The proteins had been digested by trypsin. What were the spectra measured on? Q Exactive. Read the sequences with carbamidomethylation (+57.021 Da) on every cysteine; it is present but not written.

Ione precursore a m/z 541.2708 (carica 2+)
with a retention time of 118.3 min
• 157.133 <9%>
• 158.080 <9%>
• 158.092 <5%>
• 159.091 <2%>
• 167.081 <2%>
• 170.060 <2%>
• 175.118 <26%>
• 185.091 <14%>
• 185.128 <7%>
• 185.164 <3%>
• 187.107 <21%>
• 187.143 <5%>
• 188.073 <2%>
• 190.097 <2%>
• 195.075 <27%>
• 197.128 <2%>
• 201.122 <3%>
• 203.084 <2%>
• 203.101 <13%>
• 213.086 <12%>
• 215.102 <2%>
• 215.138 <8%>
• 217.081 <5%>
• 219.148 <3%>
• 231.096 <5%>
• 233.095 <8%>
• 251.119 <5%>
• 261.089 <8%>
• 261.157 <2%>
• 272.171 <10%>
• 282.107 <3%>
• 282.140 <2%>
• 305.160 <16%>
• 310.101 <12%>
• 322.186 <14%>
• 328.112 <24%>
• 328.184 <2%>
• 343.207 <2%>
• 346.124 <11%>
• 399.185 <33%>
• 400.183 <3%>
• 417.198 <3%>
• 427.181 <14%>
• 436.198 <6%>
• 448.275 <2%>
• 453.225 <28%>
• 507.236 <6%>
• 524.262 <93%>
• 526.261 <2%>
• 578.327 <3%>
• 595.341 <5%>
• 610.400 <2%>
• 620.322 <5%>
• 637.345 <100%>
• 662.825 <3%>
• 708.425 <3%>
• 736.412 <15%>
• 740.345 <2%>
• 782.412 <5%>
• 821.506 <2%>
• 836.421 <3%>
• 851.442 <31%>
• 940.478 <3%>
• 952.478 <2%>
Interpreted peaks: -
Best candidate: unidentified
Measured neutral mass: 1080.527 Da